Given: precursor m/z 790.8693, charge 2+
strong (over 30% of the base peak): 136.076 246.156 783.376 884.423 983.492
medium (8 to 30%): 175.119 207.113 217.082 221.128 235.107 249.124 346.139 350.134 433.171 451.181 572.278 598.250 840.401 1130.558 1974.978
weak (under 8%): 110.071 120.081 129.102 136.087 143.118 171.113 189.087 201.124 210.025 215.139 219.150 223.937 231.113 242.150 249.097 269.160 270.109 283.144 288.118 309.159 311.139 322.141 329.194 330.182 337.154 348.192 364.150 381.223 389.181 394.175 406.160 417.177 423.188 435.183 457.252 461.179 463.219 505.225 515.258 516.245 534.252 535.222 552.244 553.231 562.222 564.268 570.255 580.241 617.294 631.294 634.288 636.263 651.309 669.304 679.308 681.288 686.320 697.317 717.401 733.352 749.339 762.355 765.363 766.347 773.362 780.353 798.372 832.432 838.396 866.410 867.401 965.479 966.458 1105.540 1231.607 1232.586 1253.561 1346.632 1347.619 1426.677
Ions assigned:
* 175.12 = y1 +R
* 246.16 = y2 +A
* 515.26 = y5 +PGD
* 572.28 = y6 +G
* 686.32 = y7 +N
* 783.38 = y8 +P
* 884.42 = y9 +T
* 983.49 = y10 +V
* 1130.56 = y11 +F
* 1231.61 = y12 +T
* 1346.63 = y13 +D
* 235.11 = b2 +YA
* 350.13 = b3 +D
* 451.18 = b4 +T
* 598.25 = b5 +F
* 697.32 = b6 +V
* 798.37 = b7 +T
* 765.36 = y8-18
* 766.35 = y8-17
* 866.41 = y9-18
* 867.40 = y9-17
* 965.48 = y10-18
* 966.46 = y10-17
* 433.17 = b4-18
* 580.24 = b5-18
* 679.31 = b6-18
* 780.35 = b7-18
* 207.11 = a2
* 322.14 = a3
* 423.19 = a4
* 570.26 = a5
* 189.09 = int. DT-28
* 201.12 = int. VT
* 217.08 = int. DT
* 221.13 = int. TF-28
* 231.11 = int. TF-18
* 249.12 = int. TF
* 270.11 = int. PGD
* 288.12 = int. ADT
* 330.18 = int. TFV-18
* 346.14 = int. DTF-18
* 348.19 = int. TFV
* 364.15 = int. DTF
* 463.22 = int. DTFV
* 120.08 = Imm-F
* 136.08 = Imm-Y
Matches:
- YADTFVTPNGPGDAR (secure)
Mods: none | Formula: C69H101N19O24 | Error: -1.7 ppm | Explained intensity: 80% | Bond coverage: 11 of 14 | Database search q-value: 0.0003 | Precursor neutral mass: 1579.724 Da | Residues the ladder does not order: Y1-A2, P11-D13

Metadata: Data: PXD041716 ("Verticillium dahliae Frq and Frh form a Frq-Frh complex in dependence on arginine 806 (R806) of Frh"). The origin of the sample is Verticillium dahliae JR2. Conditions of this sample: strain: JR2; material: mycelium; medium: simulated xylem medium; time: 2 days; extract: GFP pull-down eluate. Protease used: trypsin. MS instrument: Q Exactive HF. Fragment m/z values are singly charged equivalents where a charge could be assigned, and as recorded otherwise.